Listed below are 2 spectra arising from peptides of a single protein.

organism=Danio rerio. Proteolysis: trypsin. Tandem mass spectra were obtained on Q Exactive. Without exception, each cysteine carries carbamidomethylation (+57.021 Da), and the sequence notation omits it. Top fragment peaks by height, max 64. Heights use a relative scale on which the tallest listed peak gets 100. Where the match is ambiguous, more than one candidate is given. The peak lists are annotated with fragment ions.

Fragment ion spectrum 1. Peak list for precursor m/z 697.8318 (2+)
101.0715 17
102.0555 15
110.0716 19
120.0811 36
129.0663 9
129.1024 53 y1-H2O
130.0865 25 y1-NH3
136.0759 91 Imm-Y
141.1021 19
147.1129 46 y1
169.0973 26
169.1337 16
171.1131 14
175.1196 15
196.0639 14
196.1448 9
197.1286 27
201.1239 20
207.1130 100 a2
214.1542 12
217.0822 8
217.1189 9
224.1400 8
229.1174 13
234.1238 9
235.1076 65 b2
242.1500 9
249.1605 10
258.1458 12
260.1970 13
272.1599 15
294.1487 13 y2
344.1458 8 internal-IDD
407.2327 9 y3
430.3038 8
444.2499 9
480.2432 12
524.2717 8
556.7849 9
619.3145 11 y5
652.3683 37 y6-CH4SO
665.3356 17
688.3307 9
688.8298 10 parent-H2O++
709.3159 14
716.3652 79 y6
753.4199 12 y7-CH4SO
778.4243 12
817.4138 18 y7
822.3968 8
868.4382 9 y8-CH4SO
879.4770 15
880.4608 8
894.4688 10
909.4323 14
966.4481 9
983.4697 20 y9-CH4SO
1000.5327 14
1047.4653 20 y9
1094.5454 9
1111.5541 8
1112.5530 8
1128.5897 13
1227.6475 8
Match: AYIDDTPPDIM[Oxidation]K 0.99

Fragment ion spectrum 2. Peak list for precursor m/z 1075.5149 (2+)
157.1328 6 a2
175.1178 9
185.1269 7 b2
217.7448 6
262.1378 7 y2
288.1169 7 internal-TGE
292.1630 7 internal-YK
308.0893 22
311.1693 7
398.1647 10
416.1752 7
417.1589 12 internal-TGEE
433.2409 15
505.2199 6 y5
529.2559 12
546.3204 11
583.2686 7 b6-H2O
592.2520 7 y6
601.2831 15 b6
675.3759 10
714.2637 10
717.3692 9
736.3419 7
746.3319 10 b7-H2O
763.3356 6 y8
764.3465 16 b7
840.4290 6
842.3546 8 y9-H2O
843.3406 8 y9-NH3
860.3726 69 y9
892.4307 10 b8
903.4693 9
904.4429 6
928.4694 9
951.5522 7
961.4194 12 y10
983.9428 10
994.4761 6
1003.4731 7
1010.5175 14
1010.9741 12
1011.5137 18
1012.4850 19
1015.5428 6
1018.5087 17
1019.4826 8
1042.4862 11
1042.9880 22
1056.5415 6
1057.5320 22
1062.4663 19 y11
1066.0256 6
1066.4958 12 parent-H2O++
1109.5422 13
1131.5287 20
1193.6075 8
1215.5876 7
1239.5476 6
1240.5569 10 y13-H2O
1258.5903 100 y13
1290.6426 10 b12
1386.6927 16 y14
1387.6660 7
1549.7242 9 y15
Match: ALTGEEYKPVTTPGNSGGEDK 0.99

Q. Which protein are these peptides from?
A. Bifunctional glutamate/proline--tRNA ligase (eprs1, A0A8M3ARK1).